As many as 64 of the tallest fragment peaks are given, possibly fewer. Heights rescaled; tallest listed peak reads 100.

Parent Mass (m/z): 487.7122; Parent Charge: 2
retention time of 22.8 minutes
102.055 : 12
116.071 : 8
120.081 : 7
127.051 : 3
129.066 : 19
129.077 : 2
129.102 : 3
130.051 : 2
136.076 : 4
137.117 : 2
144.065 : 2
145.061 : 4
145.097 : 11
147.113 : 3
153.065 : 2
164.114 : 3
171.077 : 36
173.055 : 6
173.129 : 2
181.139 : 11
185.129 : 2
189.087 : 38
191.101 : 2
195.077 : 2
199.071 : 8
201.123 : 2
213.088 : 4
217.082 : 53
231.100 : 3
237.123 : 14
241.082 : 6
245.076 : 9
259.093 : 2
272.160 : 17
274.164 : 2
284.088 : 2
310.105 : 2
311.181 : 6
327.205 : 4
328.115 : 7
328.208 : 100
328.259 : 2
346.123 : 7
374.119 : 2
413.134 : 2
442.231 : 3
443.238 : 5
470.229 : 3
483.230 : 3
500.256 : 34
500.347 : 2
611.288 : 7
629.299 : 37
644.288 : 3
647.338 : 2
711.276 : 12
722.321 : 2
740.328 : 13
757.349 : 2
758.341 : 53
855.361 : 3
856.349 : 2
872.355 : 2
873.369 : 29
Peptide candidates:
  TDEEGDFR(+6) [99%]
Explained intensity: 72% | Bonds covered: 7 of 7 | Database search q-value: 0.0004 | Protein's organism: Homo sapiens | Precursor neutral mass: 973.410 Da
Annotation:
| m/z | ion |
|---|---|
| 102.06 | immonium E |
| 120.08 | immonium F |
| 145.06 | int. GD-CO |
| 164.11 | y1-NH3 |
| 173.06 | int. GD |
| 181.14 | y1 |
| 189.09 | a2 |
| 199.07 | b2-H2O |
| 217.08 | b2 |
| 231.10 | int. EE-CO |
| 241.08 | int. EE-H2O |
| 245.08 | int. DE |
| 259.09 | int. EE |
| 311.18 | y2-NH3 |
| 328.12 | b3-H2O |
| 328.21 | y2 |
| 346.12 | b3 |
| 374.12 | int. DEE |
| 443.24 | y3 |
| 483.23 | y4-NH3 |
| 500.26 | y4 |
| 611.29 | y5-H2O |
| 629.30 | y5 |
| 740.33 | y6-H2O |
| 758.34 | y6 |
| 855.36 | y7-H2O |
| 856.35 | y7-NH3 |
| 873.37 | y7 |

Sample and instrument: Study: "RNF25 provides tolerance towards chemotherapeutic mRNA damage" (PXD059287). The sample was sourced from Homo sapiens. Sample conditions: strain: HAP1; material: cells; dose: 5 µM; time: 4 hours; extract: diGly (ubiquitin remnant) peptide enrichment. The peptides come from proteins digested with trypsin. Instrument: Q Exactive Plus, HCD.